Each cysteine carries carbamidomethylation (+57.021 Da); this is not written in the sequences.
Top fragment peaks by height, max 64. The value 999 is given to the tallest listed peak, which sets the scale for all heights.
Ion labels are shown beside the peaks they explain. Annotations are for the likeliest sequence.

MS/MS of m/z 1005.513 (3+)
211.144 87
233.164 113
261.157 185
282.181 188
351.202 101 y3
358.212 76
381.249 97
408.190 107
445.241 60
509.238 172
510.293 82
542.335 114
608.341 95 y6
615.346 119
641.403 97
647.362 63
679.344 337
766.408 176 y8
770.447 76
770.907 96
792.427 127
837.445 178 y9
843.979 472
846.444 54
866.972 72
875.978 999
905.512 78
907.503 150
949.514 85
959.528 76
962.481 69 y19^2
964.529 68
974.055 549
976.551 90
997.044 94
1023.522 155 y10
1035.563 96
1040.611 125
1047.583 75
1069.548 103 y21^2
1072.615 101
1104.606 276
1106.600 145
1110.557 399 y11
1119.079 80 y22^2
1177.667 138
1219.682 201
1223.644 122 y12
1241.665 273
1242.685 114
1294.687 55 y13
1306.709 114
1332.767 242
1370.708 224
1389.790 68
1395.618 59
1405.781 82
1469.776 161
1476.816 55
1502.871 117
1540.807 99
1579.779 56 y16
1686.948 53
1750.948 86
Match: STFNNTLVTITDKNGNAISWASAGTVGFK (90%)
Mods: none; Formula: C133H208N36O44; Theoretical neutral mass: 3013.5145 Da; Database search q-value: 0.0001; From protein: Small ribosomal subunit protein uS11 (rpsK, Q2RFS4); Location: 26-54
Likely co-fragmented peptide: LFPLAVEHGAALIGLTM(+15.99)NK (2+), giving b2 (261.157); b3 (358.212); y3 (408.190); y4 (509.238); b5 (542.335); b6 (641.403); y6 (679.344); b7 (770.447); y7 (792.427); y8 (905.512); b8 (907.503); b9 (964.529); y9 (976.551); b10 (1035.563); y10 (1047.583); y11 (1104.606); b11 (1106.600); b12 (1219.682); y12 (1241.665); b13 (1332.767); y13 (1370.708); b14 (1389.790); y14 (1469.776); b15 (1502.871); y15 (1540.807); b17 (1750.948)

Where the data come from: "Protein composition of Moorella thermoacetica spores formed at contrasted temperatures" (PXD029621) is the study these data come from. Species: Moorella thermoacetica ATCC 39073. The study asks how sporulation temperature affects the structure and protein composition of Moorella thermoacetica spores. Spores were produced at the optimal (55 °C) or low-limit (45 °C) temperature, and total spore protein extracts were compared by label-free shotgun proteomics on three biological replicates per temperature. Recorded for this sample: strain: ATCC 39073; material: spores; treatment: sporulation at 55 °C; medium: meat liver agar; extract: total spore protein extract. Cleaved with trypsin. Fragmentation was carried out by HCD, with Exactive Plus as the instrument.